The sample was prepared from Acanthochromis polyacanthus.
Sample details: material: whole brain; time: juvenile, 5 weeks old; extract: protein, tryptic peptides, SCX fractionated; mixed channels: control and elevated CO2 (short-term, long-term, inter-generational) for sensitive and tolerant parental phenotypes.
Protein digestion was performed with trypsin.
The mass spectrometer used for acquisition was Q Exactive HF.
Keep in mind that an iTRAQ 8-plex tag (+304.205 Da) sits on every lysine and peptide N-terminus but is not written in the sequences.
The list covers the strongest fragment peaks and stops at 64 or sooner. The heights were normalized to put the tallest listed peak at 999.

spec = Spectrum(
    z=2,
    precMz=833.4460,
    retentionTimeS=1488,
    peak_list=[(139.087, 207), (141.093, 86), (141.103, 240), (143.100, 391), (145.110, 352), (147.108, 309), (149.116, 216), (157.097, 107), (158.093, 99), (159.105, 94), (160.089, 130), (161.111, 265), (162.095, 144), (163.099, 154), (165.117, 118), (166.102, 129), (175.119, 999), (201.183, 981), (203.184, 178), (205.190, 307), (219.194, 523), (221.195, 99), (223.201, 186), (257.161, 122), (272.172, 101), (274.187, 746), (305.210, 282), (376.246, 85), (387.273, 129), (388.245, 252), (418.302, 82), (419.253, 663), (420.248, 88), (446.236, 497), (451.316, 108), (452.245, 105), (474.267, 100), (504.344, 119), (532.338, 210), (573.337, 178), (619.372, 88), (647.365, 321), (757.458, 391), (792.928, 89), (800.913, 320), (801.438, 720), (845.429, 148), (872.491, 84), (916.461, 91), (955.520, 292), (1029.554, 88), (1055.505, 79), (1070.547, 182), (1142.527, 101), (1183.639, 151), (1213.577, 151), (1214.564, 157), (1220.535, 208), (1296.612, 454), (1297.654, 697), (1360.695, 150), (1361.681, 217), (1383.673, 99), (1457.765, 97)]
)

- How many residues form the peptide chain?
  The peptide has 12 residues.

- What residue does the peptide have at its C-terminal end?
  The residue is arginine (R).

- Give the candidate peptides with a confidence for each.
  #1 NLDM[+15.9949]DAIVAEVR (99%)

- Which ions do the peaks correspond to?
  - 175.119: y1
- 274.187: y2
- 801.438: prec-CH4SO²⁺
- 419.253: b1
- 757.458: y7
- 647.365: b3
- 955.520: y9-CH4SO
- 305.210: tag ion
- 532.338: b2
- 1070.547: y10-CH4SO
- 573.337: y5
- 1183.639: y11-CH4SO
- 845.429: b5-CH4SO
- 257.161: y2-NH3
- 504.344: a2
- 474.267: y4
- 158.093: y1-NH3
- 916.461: b6-CH4SO
- 1029.554: b7-CH4SO
- 619.372: a3
- 872.491: y8

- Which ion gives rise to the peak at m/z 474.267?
  At m/z 474.267 the ion is y4, which denotes the last 4 residues (AEVR), charge 1+.

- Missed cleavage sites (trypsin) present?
  None were missed.

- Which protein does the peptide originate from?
  Keratin, type II cytoskeletal 8-like (A0A3Q1GQS1), residues 297 to 308; number of other genes with the same peptide: 4.

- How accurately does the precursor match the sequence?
  Compared with the calculated m/z (833.4428), the error amounts to +3.9 ppm.